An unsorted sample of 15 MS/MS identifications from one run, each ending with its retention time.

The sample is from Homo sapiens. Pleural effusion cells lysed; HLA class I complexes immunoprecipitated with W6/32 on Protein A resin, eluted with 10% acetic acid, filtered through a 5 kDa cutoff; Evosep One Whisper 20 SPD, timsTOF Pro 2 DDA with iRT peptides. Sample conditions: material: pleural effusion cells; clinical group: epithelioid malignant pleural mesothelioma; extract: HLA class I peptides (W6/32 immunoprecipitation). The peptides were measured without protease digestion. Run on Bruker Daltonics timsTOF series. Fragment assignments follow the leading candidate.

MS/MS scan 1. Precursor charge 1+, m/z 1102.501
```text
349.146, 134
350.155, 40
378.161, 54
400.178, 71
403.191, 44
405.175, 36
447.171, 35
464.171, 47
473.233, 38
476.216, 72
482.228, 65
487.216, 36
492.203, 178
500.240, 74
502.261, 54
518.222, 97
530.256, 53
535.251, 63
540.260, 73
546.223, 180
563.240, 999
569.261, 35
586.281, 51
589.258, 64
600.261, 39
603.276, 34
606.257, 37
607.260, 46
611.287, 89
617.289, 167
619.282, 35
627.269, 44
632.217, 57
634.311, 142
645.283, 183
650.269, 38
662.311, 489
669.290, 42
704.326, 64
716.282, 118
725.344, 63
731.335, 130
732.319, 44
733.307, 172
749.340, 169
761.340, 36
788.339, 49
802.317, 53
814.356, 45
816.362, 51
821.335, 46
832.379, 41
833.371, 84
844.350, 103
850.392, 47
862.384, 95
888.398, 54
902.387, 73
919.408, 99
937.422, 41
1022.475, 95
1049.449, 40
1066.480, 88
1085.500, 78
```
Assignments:
540.260 y(5)
611.287 y(6) +A
725.344 y(7) +N
888.398 y(8) +Y
378.161 b(3) +DVY
492.203 b(4) +N
563.240 b(5) +A
662.311 b(6) +V
749.340 b(7) +S
850.392 b(8) +T
937.422 b(9) +S
546.223 b(5)-NH3
645.283 b(6)-NH3
731.335 b(7)-H2O
732.319 b(7)-NH3
832.379 b(8)-H2O
833.371 b(8)-NH3
919.408 b(9)-H2O
535.251 a(5)
634.311 a(6)
349.146 int YNA
350.155 int YNA+i
Candidate: DVYNAVSTSF - near certain
Eluted at 35.5 min

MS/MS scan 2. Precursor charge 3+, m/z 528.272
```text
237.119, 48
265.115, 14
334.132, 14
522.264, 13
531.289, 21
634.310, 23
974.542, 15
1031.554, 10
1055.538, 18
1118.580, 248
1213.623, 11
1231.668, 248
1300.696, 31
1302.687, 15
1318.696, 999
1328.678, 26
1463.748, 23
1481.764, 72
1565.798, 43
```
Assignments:
634.310 y(6)
974.542 y(9) +ALR
531.289 y(10)^2 +S
1118.580 y(11) +G
1231.668 y(12) +L
1318.696 y(13) +S
1481.764 y(14) +Y
265.115 b(2) +TY
522.264 b(5) +SLG
1300.696 y(13)-H2O
1463.748 y(14)-H2O
334.132 b(3)-H2O
237.119 a(2)
Candidate: TYSLGSALRPSTSRS - near certain
Eluted at 19.9 min

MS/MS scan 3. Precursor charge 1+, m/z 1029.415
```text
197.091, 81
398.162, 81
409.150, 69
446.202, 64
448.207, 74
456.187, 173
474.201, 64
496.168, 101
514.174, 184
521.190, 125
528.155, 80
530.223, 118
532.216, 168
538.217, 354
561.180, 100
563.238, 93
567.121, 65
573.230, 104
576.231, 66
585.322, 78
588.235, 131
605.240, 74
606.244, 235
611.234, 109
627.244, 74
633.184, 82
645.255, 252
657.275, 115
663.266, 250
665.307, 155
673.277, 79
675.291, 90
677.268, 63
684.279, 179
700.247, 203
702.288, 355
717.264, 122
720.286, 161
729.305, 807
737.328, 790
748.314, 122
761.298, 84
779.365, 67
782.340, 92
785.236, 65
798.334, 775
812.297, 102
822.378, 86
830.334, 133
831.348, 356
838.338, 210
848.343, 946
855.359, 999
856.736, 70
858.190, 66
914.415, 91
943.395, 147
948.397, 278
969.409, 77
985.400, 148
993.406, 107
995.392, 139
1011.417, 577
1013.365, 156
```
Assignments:
538.217 y(6)
798.334 y(8) +PY
855.359 y(9) +G
606.244 b(7)
663.266 b(8) +G
720.286 b(9) +G
848.343 b(10) +Q
521.190 y(6)-NH3
588.235 b(7)-H2O
645.255 b(8)-H2O
830.334 b(10)-H2O
Candidate: SSGPYGGGGQY - near certain
Eluted at 11.4 min

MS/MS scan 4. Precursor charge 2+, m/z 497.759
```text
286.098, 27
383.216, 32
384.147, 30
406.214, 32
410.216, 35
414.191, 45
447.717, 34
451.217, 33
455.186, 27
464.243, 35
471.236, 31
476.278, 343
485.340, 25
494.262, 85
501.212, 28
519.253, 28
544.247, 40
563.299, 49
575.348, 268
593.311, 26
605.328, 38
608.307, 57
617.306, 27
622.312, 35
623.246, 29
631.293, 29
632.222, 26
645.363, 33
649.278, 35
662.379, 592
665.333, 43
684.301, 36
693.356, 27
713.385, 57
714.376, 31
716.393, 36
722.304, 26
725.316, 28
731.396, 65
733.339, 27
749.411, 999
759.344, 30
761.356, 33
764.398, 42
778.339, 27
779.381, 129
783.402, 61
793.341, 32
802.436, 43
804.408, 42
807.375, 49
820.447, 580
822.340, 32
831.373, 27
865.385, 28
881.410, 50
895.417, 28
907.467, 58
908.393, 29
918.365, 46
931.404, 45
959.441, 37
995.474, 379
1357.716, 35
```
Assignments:
476.278 y(4)
575.348 y(5) +V
662.379 y(6) +S
749.411 y(7) +S
820.447 y(8) +A
731.396 y(7)-H2O
802.436 y(8)-H2O
Candidate: SSASSVTVTR - near certain
Eluted at 6.5 min

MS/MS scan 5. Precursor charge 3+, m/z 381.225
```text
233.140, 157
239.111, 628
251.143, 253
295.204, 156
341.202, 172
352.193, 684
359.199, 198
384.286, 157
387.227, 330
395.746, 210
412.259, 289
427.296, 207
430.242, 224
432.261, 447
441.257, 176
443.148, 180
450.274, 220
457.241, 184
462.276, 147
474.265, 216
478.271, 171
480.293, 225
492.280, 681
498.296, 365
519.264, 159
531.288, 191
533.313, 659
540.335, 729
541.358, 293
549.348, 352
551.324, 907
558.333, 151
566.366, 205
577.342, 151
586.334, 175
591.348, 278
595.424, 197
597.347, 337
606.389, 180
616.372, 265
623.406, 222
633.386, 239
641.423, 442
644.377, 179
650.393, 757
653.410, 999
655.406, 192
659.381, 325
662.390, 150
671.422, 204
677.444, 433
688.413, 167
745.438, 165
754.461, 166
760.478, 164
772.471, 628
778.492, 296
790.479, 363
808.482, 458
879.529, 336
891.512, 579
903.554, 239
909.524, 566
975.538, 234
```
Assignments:
492.280 y(4)
591.348 y(5) +V
662.390 y(6) +A
790.479 y(7) +K
395.746 y(7)^2
903.554 y(8) +L
239.111 b(2) +TH
352.193 b(3) +L
480.293 b(4) +K
551.324 b(5) +A
650.393 b(6) +V
778.492 b(7) +K
909.524 b(8) +M
474.265 y(4)-H2O
644.377 y(6)-H2O
772.471 y(7)-H2O
387.227 y(7)-NH3^2
462.276 b(4)-H2O
533.313 b(5)-H2O
760.478 b(7)-H2O
891.512 b(8)-H2O
251.143 int HL
427.296 int KAVK
430.242 int AVKM
450.274 int HLKA
Candidate: THLKAVKMTL - near certain
Eluted at 21.0 min

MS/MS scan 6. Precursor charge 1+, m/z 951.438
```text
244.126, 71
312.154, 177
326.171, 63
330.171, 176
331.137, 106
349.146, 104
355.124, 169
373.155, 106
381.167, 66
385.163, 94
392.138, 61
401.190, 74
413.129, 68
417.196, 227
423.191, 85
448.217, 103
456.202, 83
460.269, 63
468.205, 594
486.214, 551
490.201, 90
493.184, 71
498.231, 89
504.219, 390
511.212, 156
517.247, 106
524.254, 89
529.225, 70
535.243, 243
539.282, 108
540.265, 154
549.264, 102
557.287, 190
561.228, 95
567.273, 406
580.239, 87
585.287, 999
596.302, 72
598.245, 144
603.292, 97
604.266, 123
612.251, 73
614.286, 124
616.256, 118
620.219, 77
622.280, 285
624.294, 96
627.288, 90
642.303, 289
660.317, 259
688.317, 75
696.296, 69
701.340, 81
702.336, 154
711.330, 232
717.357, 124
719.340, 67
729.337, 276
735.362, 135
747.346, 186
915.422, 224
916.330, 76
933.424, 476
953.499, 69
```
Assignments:
349.146 y(3) +GSW
448.217 y(4) +V
535.243 y(5) +S
622.280 y(6) +S
735.362 y(7) +I
417.196 b(4)
504.219 b(5) +S
603.292 b(6) +V
660.317 b(7) +G
747.346 b(8) +S
331.137 y(3)-H2O
604.266 y(6)-H2O
717.357 y(7)-H2O
486.214 b(5)-H2O
585.287 b(6)-H2O
642.303 b(7)-H2O
729.337 b(8)-H2O
933.424 parent-H2O
244.126 int SVG
Candidate: DTISSVGSW - near certain
Eluted at 32.7 min

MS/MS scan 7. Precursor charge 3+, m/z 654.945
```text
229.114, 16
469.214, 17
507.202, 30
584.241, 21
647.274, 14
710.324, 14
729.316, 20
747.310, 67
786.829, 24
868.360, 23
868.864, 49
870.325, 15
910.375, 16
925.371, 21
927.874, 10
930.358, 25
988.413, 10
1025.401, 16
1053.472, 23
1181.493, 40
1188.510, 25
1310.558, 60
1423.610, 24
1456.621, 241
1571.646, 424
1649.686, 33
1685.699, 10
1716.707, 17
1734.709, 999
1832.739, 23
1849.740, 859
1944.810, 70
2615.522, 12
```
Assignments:
469.214 y(3) +RMY
584.241 y(4) +D
747.310 y(5) +Y
910.375 y(6) +Y
1025.401 y(7) +D
1181.493 y(8) +R
1456.621 y(10) +FQ
1571.646 y(11) +D
1734.709 y(12) +Y
1849.740 y(13) +D
925.371 y(13)^2
229.114 b(2) +LD
507.202 b(4) +YD
1053.472 b(8)
729.316 y(5)-H2O
1716.707 y(12)-H2O
1832.739 y(13)-NH3
Candidate: LDYDFQRDYYDRMY - near certain
Eluted at 34.1 min

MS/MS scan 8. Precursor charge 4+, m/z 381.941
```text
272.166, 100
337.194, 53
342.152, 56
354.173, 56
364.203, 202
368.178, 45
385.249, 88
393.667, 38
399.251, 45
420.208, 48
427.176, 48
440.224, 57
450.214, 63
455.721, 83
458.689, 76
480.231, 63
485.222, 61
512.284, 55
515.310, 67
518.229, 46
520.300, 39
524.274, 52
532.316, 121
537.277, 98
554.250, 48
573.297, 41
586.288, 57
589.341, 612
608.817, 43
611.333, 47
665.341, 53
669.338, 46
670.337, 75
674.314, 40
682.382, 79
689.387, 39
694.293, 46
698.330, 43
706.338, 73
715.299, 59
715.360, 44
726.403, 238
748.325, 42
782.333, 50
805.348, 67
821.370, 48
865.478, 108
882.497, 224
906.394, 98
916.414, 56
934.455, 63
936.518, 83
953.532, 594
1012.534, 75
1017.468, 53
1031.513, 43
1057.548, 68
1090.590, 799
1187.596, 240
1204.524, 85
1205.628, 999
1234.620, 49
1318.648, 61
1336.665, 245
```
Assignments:
272.166 y(2) +PR
385.249 y(3) +L
532.316 y(4) +F
589.341 y(5) +G
726.403 y(6) +H
882.497 y(7) +R
953.532 y(8) +A
1090.590 y(9) +H
364.203 y(9)^3
1205.628 y(10) +D
1336.665 y(11) +M
515.310 y(4)-NH3
865.478 y(7)-NH3
936.518 y(8)-NH3
537.277 y(9)-NH3^2
1187.596 y(10)-H2O
1318.648 y(11)-H2O
782.333 b(7)-NH3
342.152 int HGF
480.231 int DHAR
Candidate: STMDHARHGFLPR - near certain
Eluted at 15.8 min

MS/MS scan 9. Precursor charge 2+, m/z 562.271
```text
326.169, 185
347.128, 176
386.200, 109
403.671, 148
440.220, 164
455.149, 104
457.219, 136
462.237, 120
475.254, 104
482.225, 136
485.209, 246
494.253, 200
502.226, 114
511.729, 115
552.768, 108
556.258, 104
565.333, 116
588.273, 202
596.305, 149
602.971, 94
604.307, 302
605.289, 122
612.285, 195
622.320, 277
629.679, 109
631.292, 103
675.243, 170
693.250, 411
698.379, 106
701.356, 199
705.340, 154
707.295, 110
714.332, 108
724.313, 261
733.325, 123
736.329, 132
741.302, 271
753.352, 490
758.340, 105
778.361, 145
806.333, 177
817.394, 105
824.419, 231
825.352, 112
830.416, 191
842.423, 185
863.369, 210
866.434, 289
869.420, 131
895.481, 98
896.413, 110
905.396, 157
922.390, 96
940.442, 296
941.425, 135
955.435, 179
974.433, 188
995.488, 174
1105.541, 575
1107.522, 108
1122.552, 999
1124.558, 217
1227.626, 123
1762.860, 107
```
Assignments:
494.253 y(4)
622.320 y(5) +Q
753.352 y(6) +M
866.434 y(7) +I
995.488 y(8) +E
502.226 b(4)
604.307 y(5)-H2O
605.289 y(5)-NH3
736.329 y(6)-NH3
485.209 b(4)-NH3
612.285 b(5)-H2O
741.302 b(6)-H2O
869.420 b(7)-H2O
940.442 b(8)-H2O
941.425 b(8)-NH3
386.200 int QEK
Candidate: QEIMQEKAF - near certain
Eluted at 20.5 min

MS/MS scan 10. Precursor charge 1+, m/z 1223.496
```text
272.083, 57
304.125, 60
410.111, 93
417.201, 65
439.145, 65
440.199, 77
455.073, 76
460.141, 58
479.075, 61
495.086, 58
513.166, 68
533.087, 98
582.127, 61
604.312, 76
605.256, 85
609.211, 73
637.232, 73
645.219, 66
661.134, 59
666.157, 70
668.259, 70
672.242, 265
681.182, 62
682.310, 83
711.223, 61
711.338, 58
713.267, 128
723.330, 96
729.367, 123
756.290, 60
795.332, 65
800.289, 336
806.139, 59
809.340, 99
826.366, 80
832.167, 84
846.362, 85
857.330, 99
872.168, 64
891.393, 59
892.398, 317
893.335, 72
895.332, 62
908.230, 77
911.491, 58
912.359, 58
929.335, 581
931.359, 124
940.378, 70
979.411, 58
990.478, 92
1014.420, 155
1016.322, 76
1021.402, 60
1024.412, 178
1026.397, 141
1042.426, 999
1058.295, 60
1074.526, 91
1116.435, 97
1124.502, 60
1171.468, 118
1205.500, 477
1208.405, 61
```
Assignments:
795.332 y(6)
892.398 y(7) +P
672.242 b(6)
800.289 b(7) +Q
929.335 b(8) +E
1042.426 b(9) +L
1024.412 b(9)-H2O
1014.420 a(9)
1205.500 parent-H2O
Candidate: SEDPNEQELY - near certain
Eluted at 17.8 min

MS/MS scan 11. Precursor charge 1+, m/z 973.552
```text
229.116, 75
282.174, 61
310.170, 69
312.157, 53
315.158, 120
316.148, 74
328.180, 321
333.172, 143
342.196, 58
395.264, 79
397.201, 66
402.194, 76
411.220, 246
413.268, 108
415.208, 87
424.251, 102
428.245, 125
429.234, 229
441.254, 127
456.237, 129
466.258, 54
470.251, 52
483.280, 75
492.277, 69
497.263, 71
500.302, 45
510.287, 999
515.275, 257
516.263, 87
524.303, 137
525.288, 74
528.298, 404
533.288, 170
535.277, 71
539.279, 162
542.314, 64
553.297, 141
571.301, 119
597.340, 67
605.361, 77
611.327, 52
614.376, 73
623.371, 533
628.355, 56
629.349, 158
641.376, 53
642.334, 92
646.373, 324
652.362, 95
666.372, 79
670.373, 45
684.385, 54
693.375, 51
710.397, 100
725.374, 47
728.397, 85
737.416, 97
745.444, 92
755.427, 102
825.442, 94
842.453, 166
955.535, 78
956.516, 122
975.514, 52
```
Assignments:
333.172 y(3) +NSL
533.288 y(5) +SI
646.373 y(6) +I
745.444 y(7) +V
229.116 b(2) +EV
328.180 b(3) +V
441.254 b(4) +I
528.298 b(5) +S
641.376 b(6) +I
755.427 b(7) +N
842.453 b(8) +S
315.158 y(3)-H2O
428.245 y(4)-H2O
429.234 y(4)-NH3
515.275 y(5)-H2O
516.263 y(5)-NH3
628.355 y(6)-H2O
629.349 y(6)-NH3
728.397 y(7)-NH3
510.287 b(5)-H2O
623.371 b(6)-H2O
737.416 b(7)-H2O
825.442 b(8)-NH3
413.268 a(4)
500.302 a(5)
955.535 parent-H2O
956.516 parent-NH3
402.194 int SINS
Candidate: EVVISINSL - near certain
Eluted at 48.1 min

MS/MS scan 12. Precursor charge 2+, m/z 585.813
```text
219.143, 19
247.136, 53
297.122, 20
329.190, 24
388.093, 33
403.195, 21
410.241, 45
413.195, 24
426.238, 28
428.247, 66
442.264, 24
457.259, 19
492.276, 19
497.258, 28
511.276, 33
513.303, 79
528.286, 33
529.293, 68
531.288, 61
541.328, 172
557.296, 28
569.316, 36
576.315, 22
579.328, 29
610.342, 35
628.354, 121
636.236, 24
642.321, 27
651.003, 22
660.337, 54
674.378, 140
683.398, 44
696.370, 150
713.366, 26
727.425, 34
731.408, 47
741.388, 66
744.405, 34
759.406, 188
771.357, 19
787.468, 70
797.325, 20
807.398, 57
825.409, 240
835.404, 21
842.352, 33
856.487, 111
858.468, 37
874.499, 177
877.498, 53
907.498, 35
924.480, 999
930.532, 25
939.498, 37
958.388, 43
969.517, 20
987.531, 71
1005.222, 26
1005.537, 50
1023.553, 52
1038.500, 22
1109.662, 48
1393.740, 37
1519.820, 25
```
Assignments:
297.122 y(2) +MF
696.370 y(6)
825.409 y(7) +E
924.480 y(8) +V
1023.553 y(9) +V
247.136 b(2) +FV
674.378 b(6)
787.468 b(7) +L
874.499 b(8) +S
1005.537 b(9) +M
807.398 y(7)-H2O
329.190 b(6)-NH3^2
856.487 b(8)-H2O
987.531 b(9)-H2O
219.143 a(2)
403.195 int ALSM
428.247 int VEKA
442.264 int EKAL
Candidate: FVVEKALSMF - near certain
Eluted at 52.4 min

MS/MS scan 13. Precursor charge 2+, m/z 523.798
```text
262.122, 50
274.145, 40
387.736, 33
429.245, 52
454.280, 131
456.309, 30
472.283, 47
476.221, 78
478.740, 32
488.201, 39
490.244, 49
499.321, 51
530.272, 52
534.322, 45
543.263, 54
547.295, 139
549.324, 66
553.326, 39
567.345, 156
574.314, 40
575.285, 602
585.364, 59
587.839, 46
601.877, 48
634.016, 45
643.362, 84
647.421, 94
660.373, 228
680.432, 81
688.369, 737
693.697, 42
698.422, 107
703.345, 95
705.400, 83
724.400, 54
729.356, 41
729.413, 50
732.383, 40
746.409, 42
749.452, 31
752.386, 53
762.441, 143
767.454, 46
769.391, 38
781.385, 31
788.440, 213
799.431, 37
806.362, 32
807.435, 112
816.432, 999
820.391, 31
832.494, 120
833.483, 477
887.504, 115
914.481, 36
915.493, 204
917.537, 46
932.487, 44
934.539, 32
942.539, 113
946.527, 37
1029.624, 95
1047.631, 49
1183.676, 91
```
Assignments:
833.483 y(7)
476.221 b(4)
575.285 b(5) +V
688.369 b(6) +I
816.432 b(7) +Q
915.493 b(8) +V
547.295 a(5)
660.373 a(6)
788.440 a(7)
887.504 a(8)
Candidate: GRDFVIQVL - near certain
Eluted at 44.5 min

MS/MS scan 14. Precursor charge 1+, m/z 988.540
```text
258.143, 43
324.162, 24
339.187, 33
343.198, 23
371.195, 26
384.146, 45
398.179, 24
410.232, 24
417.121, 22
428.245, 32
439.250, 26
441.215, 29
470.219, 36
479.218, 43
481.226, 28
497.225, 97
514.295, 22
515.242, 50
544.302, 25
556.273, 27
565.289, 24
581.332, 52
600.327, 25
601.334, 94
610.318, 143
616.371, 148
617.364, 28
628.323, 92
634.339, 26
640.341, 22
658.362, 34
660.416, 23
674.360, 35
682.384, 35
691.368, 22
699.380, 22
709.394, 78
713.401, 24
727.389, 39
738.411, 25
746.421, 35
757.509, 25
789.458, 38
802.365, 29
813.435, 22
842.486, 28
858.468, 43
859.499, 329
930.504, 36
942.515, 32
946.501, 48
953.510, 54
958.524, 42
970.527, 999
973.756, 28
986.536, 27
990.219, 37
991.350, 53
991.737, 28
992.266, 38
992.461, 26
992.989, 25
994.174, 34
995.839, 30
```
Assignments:
859.499 y(9)
371.195 b(4)
515.242 b(6) +SG
628.323 b(7) +L
727.389 b(8) +V
514.295 y(5)-NH3
600.327 y(6)-H2O
601.334 y(6)-NH3
658.362 y(7)-NH3
842.486 y(9)-NH3
497.225 b(6)-H2O
610.318 b(7)-H2O
709.394 b(8)-H2O
343.198 a(4)
970.527 parent-H2O
258.143 int LGS
Candidate: EALGSGLVSR - near certain
Eluted at 18.2 min

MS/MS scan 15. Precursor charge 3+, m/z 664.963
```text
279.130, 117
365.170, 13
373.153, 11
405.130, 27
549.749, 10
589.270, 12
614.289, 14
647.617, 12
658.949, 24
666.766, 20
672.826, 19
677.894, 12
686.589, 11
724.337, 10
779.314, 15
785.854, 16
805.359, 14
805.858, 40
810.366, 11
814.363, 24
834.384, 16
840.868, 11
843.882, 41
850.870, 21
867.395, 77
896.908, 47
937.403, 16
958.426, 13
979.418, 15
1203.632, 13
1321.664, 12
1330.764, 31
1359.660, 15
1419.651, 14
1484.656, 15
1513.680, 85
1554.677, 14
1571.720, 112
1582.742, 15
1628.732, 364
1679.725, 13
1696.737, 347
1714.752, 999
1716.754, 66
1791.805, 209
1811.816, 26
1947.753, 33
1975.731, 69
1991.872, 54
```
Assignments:
279.130 y(2) +PY
810.366 y(8)
867.395 y(9) +G
1571.720 y(16)
1628.732 y(17) +G
1791.805 y(18) +Y
979.418 b(10)
785.854 b(16)^2
814.363 b(17)^2 +G
1714.752 b(18) +S
1811.816 b(19) +P
1554.677 y(16)-NH3
405.130 b(4)-NH3
805.359 b(17)-H2O^2
805.858 b(17)-NH3^2
1696.737 b(18)-H2O
658.949 parent-H2O^3
Candidate: SNYGPMKGGSFGGRSSGSPY - near certain
Eluted at 17.8 min